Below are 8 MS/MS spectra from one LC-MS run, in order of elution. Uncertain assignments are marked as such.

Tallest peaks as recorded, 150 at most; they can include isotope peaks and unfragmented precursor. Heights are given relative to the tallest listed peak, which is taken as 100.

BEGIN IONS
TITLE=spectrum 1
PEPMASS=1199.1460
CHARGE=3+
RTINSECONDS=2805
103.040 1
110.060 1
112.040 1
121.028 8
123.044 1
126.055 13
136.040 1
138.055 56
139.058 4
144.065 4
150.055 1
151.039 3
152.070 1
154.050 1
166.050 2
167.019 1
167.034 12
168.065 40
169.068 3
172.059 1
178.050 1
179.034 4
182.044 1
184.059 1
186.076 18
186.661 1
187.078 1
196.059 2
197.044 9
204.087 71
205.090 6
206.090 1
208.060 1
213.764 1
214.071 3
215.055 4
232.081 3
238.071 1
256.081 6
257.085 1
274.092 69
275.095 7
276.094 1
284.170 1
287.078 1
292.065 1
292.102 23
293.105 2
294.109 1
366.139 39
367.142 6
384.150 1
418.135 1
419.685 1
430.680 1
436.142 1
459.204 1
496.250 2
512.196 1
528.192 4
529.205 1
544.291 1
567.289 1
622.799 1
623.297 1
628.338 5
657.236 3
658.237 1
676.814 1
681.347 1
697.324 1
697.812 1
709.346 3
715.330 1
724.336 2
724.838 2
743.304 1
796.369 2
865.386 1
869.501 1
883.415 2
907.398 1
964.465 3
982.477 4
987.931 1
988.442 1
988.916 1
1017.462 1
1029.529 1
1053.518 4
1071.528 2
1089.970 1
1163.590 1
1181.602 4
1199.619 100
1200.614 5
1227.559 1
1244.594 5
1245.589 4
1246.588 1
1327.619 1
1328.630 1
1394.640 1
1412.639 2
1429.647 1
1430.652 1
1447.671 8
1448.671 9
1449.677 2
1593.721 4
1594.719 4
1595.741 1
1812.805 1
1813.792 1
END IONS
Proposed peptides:
  N(+2350.83)LSYEAAPDHK	90%
Calculated mass: 3594.4137 Da
Protein match: Cadherin-16 (Cdh16, O88338)
Taxon: Mus musculus
Marked peaks: {"204.087": "oxonium HexNAc", "274.092": "oxonium NeuAc-H2O", "138.055": "oxonium HexNAc fragment", "168.065": "oxonium HexNAc-2H2O", "366.139": "oxonium HexHexNAc", "292.102": "oxonium NeuAc", "186.076": "oxonium HexNAc-H2O", "1448.671": "Y1 isotope", "1447.671": "Y1", "275.095": "oxonium NeuAc-H2O isotope", "205.090": "oxonium HexNAc isotope", "367.142": "oxonium HexHexNAc isotope", "1244.594": "Y0", "1245.589": "Y0 isotope", "528.192": "oxonium Hex2HexNAc", "144.065": "oxonium HexNAc fragment", "1594.719": "Y1+Fuc isotope", "139.058": "oxonium HexNAc fragment isotope", "1593.721": "Y1+Fuc", "657.236": "oxonium HexHexNAcNeuAc", "169.068": "oxonium HexNAc-2H2O isotope", "496.250": "y4", "293.105": "oxonium NeuAc isotope", "1449.677": "Y1 2nd isotope", "724.336": "Y1++", "724.838": "Y1++ isotope", "187.078": "oxonium HexNAc-H2O isotope", "284.170": "y2", "622.799": "Y0++", "987.931": "Y4++", "1812.805": "Y3", "1246.588": "Y0 2nd isotope", "567.289": "y5", "1017.462": "y9", "623.297": "Y0++ isotope", "294.109": "oxonium NeuAc 2nd isotope", "658.237": "oxonium HexHexNAcNeuAc isotope"}

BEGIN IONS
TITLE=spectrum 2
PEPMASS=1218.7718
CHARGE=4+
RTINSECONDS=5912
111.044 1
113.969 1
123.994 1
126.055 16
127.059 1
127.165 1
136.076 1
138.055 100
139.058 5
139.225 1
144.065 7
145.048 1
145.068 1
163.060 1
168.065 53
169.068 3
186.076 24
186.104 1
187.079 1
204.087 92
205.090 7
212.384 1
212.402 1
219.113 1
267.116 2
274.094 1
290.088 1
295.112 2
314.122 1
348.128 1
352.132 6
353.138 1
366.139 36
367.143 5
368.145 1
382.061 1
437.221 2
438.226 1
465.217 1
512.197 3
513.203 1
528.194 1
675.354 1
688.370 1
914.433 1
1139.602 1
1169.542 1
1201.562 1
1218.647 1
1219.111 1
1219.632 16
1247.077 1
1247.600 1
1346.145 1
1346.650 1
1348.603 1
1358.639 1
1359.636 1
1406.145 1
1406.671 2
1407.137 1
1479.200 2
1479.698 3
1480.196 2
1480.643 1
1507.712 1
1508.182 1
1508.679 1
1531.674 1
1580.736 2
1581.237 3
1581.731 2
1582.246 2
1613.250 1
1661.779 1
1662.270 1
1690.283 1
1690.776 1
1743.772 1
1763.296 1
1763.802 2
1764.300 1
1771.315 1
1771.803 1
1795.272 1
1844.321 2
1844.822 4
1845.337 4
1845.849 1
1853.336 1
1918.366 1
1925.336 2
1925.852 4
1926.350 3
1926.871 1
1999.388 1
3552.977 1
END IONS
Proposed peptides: no reliable match

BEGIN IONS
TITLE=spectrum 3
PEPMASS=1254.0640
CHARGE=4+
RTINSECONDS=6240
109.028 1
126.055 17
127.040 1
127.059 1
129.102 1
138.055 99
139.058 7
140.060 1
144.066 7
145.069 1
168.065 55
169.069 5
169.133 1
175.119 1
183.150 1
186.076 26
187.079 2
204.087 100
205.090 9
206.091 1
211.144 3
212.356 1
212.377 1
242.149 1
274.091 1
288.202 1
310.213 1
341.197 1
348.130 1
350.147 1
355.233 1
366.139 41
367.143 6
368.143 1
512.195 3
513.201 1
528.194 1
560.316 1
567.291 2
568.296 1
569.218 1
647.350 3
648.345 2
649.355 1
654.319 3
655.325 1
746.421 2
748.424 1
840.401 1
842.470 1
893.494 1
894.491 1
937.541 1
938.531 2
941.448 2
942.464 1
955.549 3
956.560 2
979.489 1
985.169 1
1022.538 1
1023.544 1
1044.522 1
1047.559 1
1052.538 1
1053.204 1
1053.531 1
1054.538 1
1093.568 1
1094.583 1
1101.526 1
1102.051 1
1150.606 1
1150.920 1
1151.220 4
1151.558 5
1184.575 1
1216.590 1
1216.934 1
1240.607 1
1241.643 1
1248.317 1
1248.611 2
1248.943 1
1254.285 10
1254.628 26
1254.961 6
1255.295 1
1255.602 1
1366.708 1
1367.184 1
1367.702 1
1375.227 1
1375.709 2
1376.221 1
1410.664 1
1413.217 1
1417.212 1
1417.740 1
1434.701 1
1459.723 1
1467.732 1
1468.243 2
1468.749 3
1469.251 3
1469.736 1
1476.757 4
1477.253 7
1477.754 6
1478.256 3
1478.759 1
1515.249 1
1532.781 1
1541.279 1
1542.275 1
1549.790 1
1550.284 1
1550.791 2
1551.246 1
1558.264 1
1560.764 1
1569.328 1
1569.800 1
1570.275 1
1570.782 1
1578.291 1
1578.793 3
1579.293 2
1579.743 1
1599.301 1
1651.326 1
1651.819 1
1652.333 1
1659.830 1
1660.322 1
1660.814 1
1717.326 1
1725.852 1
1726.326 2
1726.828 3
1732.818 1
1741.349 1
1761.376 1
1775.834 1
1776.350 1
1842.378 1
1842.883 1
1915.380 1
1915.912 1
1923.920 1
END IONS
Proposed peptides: none found

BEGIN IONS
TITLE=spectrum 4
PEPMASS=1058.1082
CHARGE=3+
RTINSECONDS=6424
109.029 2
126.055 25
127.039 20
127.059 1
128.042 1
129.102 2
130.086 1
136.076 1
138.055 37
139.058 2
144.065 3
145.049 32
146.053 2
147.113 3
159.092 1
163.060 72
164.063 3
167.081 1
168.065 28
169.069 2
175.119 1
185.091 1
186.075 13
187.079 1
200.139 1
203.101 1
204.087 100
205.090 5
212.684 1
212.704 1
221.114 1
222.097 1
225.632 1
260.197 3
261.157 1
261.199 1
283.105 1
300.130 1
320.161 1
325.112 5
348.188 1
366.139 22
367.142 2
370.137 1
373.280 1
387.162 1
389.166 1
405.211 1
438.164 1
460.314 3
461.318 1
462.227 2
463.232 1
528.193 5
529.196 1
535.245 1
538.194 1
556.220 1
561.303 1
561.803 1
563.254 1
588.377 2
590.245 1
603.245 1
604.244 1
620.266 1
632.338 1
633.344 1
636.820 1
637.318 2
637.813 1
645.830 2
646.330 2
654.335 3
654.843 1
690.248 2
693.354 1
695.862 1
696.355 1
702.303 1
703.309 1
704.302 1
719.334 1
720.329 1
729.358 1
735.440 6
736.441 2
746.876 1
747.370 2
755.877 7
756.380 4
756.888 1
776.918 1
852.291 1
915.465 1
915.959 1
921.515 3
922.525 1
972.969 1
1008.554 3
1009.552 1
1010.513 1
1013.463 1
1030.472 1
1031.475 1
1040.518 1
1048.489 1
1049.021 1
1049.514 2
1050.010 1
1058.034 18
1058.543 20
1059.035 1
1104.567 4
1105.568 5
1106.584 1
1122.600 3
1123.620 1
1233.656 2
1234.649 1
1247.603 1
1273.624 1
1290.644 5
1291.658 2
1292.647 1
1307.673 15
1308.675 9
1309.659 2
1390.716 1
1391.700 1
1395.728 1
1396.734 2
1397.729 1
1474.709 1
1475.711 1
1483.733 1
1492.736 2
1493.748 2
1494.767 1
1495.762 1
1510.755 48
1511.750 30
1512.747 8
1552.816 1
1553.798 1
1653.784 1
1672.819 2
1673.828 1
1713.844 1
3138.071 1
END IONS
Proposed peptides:
  AN(+1864.63)NSWFQSILK	90%
Calculated mass: 3171.3011 Da
Protein match: Nicastrin (Ncstn, P57716)
Taxon: Mus musculus
Marked peaks: {"204.087": "oxonium HexNAc", "1510.755": "Y1", "138.055": "oxonium HexNAc fragment", "1511.750": "Y1 isotope", "168.065": "oxonium HexNAc-2H2O", "366.139": "oxonium HexHexNAc", "1307.673": "Y0", "186.075": "oxonium HexNAc-H2O", "1308.675": "Y0 isotope", "1512.747": "Y1 2nd isotope", "755.877": "Y1++", "735.440": "y6", "1105.568": "y9-NH3", "205.090": "oxonium HexNAc isotope", "528.193": "oxonium Hex2HexNAc", "756.380": "Y1++ isotope", "144.065": "oxonium HexNAc fragment", "1008.554": "y8", "921.515": "y7", "147.113": "y1", "1122.600": "y9", "654.335": "Y0++", "460.314": "y4", "260.197": "y2", "588.377": "y5", "129.102": "y1-H2O", "367.142": "oxonium HexHexNAc isotope", "169.069": "oxonium HexNAc-2H2O isotope", "139.058": "oxonium HexNAc fragment isotope", "736.441": "y6 isotope", "922.525": "y7 isotope", "1009.552": "y8 isotope", "756.888": "Y1++ 2nd isotope", "1713.844": "Y2", "702.303": "b6-H2O", "529.196": "oxonium Hex2HexNAc isotope", "187.079": "oxonium HexNAc-H2O isotope", "461.318": "y4 isotope", "261.199": "y2 isotope"}

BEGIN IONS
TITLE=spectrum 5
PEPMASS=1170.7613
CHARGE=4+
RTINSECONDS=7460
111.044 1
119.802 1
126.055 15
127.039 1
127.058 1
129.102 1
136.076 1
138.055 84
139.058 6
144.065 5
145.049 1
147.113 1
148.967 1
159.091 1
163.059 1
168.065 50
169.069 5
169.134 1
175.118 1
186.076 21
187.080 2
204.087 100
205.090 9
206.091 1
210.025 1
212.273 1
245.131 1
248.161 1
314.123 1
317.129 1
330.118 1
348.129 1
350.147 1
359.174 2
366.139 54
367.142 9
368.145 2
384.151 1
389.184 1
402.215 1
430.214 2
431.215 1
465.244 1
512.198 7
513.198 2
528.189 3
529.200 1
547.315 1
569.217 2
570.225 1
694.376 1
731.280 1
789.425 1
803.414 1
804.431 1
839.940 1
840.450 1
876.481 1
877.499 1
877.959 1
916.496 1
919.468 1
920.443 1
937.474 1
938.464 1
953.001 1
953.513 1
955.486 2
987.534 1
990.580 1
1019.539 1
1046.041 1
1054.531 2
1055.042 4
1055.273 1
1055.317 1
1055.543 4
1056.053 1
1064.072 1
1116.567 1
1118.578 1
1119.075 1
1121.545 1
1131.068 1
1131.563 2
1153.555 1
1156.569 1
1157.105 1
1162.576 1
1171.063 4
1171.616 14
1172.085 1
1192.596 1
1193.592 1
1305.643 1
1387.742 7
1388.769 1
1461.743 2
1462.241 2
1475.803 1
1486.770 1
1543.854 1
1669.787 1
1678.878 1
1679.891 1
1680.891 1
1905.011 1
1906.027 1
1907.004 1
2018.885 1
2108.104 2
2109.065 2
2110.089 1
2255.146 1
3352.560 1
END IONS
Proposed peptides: no peptide assigned

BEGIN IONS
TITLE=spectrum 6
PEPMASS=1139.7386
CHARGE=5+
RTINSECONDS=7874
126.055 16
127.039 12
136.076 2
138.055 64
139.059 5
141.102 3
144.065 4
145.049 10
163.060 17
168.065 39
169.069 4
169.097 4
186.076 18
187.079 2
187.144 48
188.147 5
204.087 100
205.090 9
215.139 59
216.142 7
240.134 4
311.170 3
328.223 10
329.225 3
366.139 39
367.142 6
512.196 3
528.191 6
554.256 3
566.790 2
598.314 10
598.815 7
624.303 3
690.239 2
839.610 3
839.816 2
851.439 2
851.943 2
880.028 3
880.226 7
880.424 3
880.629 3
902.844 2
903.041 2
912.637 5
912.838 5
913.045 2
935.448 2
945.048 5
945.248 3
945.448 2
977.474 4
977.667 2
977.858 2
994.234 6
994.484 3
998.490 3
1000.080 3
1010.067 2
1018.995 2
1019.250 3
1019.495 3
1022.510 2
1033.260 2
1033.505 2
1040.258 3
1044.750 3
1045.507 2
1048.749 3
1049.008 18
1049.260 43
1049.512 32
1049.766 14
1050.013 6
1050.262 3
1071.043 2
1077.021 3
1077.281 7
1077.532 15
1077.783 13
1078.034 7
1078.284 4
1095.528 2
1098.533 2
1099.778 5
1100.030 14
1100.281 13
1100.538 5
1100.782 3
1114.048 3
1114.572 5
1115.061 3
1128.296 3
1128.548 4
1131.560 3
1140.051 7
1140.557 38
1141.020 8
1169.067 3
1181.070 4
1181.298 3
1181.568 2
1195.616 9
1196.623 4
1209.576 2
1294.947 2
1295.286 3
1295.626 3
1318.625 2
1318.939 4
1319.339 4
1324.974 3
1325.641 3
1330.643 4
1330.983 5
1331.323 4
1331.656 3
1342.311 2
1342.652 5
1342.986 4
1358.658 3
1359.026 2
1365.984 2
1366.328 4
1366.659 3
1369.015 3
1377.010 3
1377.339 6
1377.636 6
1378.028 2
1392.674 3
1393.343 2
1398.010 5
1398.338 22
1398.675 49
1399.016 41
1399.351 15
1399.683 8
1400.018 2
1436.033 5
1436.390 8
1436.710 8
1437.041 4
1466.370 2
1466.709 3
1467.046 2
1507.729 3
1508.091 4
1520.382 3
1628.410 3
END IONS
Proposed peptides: not identified

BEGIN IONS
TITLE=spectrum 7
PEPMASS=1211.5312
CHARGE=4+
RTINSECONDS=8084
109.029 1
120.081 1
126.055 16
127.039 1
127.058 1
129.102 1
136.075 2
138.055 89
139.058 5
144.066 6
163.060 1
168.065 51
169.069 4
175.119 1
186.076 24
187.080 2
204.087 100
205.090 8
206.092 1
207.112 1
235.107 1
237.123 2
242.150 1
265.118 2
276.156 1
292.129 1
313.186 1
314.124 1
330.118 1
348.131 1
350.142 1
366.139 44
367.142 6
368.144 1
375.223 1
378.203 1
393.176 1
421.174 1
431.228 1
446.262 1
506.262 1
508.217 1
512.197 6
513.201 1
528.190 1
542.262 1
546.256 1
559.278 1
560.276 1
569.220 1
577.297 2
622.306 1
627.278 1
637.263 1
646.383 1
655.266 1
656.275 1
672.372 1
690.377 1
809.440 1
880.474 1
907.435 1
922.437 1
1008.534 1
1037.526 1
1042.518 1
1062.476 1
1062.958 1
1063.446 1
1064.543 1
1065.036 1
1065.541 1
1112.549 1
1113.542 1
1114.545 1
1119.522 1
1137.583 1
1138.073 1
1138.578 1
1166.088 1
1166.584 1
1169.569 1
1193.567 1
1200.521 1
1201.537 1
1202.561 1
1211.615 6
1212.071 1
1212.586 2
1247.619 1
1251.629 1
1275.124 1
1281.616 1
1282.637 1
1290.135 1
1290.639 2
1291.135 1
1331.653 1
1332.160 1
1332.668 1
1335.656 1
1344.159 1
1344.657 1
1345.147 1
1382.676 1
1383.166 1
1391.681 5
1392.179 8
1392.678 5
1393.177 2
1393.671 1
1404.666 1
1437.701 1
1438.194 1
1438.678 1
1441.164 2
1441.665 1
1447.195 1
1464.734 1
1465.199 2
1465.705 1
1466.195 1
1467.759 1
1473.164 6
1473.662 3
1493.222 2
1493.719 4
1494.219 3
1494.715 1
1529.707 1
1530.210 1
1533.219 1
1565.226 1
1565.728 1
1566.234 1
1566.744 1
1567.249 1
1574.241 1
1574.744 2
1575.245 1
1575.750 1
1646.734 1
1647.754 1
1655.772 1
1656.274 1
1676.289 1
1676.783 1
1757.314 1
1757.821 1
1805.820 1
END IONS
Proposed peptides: unidentified

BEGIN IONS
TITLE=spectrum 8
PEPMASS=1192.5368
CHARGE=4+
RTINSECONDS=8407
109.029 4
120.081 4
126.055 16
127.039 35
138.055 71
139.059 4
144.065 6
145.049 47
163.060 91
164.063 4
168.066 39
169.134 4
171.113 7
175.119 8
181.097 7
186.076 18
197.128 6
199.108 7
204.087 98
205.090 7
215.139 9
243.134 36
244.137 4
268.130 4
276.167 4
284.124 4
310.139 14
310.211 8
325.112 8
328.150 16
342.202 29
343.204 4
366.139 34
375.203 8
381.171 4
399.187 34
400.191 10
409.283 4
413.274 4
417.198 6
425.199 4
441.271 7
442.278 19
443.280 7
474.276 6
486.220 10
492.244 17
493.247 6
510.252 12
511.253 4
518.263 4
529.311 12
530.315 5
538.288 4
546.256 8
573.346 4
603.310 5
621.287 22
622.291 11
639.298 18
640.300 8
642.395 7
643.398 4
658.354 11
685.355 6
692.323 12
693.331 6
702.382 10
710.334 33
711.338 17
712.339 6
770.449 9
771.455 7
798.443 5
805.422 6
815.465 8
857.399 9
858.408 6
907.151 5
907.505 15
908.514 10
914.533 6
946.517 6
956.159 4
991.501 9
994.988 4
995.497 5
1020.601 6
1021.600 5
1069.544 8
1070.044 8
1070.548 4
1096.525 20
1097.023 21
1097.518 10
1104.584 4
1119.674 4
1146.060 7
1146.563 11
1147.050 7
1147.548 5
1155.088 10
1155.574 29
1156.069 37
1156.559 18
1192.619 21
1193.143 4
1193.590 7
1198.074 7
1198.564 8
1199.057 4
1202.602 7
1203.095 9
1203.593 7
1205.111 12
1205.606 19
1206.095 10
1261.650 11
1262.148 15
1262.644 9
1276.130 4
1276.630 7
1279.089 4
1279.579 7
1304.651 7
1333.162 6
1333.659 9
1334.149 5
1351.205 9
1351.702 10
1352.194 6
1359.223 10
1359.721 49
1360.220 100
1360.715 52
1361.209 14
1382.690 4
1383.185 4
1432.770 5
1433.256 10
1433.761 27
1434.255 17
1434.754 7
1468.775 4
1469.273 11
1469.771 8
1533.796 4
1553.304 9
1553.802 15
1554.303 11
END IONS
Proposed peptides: no reliable match

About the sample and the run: Origin (species): Mus musculus. Experimental condition: genotype: wild type; material: kidney; extract: integral membrane fraction (carbonate-extracted); time: adult. The digestion used trypsin.